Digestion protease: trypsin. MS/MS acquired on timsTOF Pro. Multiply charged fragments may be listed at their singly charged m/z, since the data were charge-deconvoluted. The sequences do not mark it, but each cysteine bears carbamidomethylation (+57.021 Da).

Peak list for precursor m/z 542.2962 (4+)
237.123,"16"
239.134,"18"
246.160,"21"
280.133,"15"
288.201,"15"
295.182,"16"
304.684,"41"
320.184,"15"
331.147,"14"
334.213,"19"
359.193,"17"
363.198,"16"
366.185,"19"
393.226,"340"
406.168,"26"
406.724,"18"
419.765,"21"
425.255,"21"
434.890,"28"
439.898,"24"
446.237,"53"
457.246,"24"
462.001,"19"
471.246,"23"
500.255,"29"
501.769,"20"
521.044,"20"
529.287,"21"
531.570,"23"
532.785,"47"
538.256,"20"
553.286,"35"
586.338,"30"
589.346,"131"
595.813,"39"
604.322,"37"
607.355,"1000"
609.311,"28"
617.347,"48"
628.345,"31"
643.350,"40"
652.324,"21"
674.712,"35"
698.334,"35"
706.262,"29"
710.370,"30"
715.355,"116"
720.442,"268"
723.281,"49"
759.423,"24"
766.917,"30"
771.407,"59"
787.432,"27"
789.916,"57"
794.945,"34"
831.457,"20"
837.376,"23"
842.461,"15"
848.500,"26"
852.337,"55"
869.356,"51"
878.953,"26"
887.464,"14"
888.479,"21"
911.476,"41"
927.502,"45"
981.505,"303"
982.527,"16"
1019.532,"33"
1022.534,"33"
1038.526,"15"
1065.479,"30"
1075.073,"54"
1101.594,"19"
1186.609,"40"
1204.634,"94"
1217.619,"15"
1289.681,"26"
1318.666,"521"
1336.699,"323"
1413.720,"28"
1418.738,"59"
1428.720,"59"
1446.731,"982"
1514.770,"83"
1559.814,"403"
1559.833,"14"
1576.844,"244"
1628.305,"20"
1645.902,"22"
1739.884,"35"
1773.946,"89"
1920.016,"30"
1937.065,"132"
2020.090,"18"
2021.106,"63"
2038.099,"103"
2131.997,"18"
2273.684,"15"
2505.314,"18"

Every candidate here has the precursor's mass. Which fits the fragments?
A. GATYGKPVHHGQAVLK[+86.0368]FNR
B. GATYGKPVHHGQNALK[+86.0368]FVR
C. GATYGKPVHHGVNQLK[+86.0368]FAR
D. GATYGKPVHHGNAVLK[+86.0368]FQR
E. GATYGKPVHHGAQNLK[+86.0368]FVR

Option C: GATYGKPVHHGVNQLK[+86.0368]FAR. Ion matches (b and y): 6 for A, 6 for B, 17 for C, 6 for D and 6 for E.

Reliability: 90%
Assigned peaks:
- y(2), 246.160
- y(3), 393.226
- y(4), 607.355
- y(5), 720.442
- y(6), 848.500
- y(10)(2+), 628.345
- y(13)(2+), 794.945
- y(16), 1937.065
- y(17), 2038.099
- b(9), 911.476
- b(11)(2+), 553.286
- b(12), 1204.634
- b(13), 1318.666
- b(14), 1446.731
- b(15), 1559.814
- b(16), 1773.946
- b(16)(2+), 887.464
- y(4)-18, 589.346
- y(9)-17, 1101.594
- y(16)-17, 1920.016
- y(17)-18, 2020.090
- y(17)-17, 2021.106
- b(12)-18, 1186.609
- b(14)-18, 1428.720
- b(14)-17(2+), 715.355
- b(15)-18(2+), 771.407
- b(16)-17(2+), 878.953
- a(14), 1418.738
- internal-PVHH, 471.246